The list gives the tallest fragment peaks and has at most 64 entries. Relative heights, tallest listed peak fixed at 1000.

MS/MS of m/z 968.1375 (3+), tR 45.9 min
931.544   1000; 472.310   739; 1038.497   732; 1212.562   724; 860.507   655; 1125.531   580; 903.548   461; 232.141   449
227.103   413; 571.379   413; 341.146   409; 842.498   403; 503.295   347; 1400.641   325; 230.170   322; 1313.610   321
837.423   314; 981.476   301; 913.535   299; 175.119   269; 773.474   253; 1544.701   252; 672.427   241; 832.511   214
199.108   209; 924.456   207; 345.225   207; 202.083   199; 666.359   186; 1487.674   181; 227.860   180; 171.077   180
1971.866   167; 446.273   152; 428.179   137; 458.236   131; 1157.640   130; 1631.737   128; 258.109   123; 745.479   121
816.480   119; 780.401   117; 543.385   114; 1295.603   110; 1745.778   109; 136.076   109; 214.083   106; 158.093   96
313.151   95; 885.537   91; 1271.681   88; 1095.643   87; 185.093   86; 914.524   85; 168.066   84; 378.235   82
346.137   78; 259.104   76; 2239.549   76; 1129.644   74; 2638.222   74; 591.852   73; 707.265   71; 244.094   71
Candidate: NK[TMT6plex]VTTSAPENSGSSTSSGGSGNYGTIGR [95%]; K[TMT6plex]NVTTSAPENSGSSTSSGGSGNYGTIGR [5%]
The peaks leave doubt about the order of one residue pair.
Mods: a TMT 6/10/11-plex tag on K2
Molecular formula: C114[13C]4H193N36[15N]O48
Precursor mass error: +0.1 ppm
Matched intensity: 90%
Backbone bonds with an ion: 25 of 27
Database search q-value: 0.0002
Protein: Protein enabled (ena, Q8T4F7)
Precursor neutral mass: 2901.391 Da
Peak identities for the first candidate:
136.076 imm Y
158.093 y1-NH3+
175.119 y1+
199.108 int(PE-CO)
202.083 int(NS)
227.103 int(PE)
230.170 intact tag
232.141 y2+
244.094 int(EN)
259.104 int(NSG)
341.146 int(PEN)
345.225 y3+
346.137 int(NSGS)
378.235 b5-H2O++
428.179 int(PENS)
446.273 y4+
472.310 b2+
503.295 y5+
543.385 a3+
571.379 b3+
666.359 y6+
672.427 b4+
745.479 a5+
773.474 b5+
780.401 y7+
832.511 a6+
837.423 y8+
842.498 b6-H2O+
860.507 b6+
903.548 a7+
913.535 b7-H2O+
914.524 b7-NH3+
924.456 y9+
931.544 b7+
981.476 y10+
1038.497 y11+
1125.531 y12+
1129.644 a9+
1157.640 b9+
1212.562 y13+
1271.681 b10+
1295.603 y14-H2O+
1313.610 y14+
1400.641 y15+
1487.674 y16+
1544.701 y17+
1631.737 y18+
1745.778 y19+
1971.866 y21+

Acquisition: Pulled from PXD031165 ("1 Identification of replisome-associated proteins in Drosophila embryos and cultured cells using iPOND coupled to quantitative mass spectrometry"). Species of origin: Drosophila melanogaster. Sample details: extract: iPOND streptavidin pull-down of EdU-labelled nascent chromatin; multiplexed conditions: EdU pulse and thymidine chase replicates. The protease used was trypsin. Ions fragmented via HCD.